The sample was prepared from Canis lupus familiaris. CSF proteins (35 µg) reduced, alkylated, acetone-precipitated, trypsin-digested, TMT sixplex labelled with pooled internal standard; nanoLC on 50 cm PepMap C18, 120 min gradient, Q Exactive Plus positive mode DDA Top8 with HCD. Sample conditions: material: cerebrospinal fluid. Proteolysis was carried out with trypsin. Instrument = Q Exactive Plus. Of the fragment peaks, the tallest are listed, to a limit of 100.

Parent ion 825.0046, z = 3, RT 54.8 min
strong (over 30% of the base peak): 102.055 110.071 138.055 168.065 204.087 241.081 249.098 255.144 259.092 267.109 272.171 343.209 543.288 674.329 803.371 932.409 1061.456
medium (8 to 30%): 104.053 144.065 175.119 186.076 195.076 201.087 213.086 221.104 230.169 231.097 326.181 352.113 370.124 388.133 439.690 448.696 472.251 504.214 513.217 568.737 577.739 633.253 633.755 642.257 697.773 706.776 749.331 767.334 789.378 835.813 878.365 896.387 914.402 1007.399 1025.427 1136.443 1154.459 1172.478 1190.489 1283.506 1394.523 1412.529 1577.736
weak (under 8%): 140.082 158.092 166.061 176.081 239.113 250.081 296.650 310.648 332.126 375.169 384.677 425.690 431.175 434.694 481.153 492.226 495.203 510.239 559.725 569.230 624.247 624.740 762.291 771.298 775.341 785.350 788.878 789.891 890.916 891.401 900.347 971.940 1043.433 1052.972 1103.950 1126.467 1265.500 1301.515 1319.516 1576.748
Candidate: EHSRQEEEEEEEEEMAEAPR
Probability correct: 0.99
Theoretical neutral mass: 2471.9983 Da
Mass error: -2.6 ppm
Cleavages seen: 17 of 19
Precursor neutral mass: 2471.992 Da
Residues whose order the peaks leave open: S3-R4, Q5-E6
Identified fragments: 102.055 -> a1, 104.053 -> imm. M, 110.071 -> imm. H, 158.092 -> y1-NH3, 175.119 -> y1, 201.087 -> int(AE), 231.097 -> int(EE-CO), 239.113 -> a2, 241.081 -> int(EE-H2O), 249.098 -> b2-H2O, 255.144 -> y2-NH3, 259.092 -> int(EE), 267.109 -> b2, 272.171 -> y2, 310.648 -> b5-H2O(2+), 326.181 -> y3-NH3, 332.126 -> int(EMA), 343.209 -> y3, 370.124 -> int(EEE-H2O), 375.169 -> b6-H2O(2+), 388.133 -> int(EEE), 439.690 -> b7-H2O(2+), 448.696 -> b7(2+), 472.251 -> y4, 492.226 -> b4-H2O, 504.214 -> b8-H2O(2+), 510.239 -> b4, 513.217 -> b8(2+), 543.288 -> y5, 568.737 -> b9-H2O(2+), 569.230 -> b9-NH3(2+), 577.739 -> b9(2+), 633.253 -> b10-H2O(2+), 633.755 -> b10-NH3(2+), 642.257 -> b10(2+), 674.329 -> y6, 697.773 -> b11-H2O(2+), 706.776 -> b11(2+), 749.331 -> b6-H2O, 762.291 -> b12-H2O(2+), 767.334 -> b6, 771.298 -> b12(2+), 785.350 -> y7-H2O, 803.371 -> y7, 835.813 -> b13(2+), 878.365 -> b7-H2O, 896.387 -> b7, 900.347 -> b14(2+), 914.402 -> y8-H2O, 932.409 -> y8, 1007.399 -> b8-H2O, 1025.427 -> b8, 1043.433 -> y9-H2O, 1061.456 -> y9, 1103.950 -> y18(2+), 1126.467 -> a9, 1136.443 -> b9-H2O, 1154.459 -> b9, 1172.478 -> y19(2+), 1190.489 -> y10, 1265.500 -> b10-H2O, 1283.506 -> b10, 1301.515 -> y11-H2O, 1319.516 -> y11, 1394.523 -> b11-H2O, 1412.529 -> b11